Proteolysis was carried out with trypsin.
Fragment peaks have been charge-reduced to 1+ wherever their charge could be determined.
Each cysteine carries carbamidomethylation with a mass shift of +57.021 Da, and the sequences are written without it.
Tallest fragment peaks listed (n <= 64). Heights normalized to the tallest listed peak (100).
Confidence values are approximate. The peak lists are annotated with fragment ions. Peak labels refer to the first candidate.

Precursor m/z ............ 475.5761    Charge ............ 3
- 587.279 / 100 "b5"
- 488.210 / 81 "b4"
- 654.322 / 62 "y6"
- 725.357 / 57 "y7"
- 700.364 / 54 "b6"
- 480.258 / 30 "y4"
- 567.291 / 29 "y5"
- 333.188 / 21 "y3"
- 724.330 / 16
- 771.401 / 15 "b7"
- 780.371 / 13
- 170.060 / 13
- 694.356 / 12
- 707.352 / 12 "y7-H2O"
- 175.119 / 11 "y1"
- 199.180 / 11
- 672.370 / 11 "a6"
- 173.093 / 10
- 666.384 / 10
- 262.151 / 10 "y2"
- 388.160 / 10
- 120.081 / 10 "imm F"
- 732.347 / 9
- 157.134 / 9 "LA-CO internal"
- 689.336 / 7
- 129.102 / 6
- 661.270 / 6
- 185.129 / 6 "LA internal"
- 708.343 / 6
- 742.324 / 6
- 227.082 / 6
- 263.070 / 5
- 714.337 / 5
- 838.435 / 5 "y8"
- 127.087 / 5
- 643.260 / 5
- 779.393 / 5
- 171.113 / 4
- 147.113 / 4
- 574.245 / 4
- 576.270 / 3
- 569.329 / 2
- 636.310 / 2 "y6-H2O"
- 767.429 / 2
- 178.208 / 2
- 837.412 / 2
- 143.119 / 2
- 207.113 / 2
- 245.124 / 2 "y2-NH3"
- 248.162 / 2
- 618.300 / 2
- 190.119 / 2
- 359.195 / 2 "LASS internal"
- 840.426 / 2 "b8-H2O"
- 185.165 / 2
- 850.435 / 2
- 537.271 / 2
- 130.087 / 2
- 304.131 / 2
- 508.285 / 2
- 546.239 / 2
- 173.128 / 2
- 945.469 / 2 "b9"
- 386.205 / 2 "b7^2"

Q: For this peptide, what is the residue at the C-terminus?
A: It is arginine (R).

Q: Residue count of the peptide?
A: 13 residues in total.

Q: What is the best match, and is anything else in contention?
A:
1) RSEDVLASSFASR, secure, 99%

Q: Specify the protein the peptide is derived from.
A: Protein krasavietz (LOC113501687, A0A7E5WDD5, Trichoplusia ni), residues 225 to 237.

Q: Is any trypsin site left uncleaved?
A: Missed sites: 1, after R1.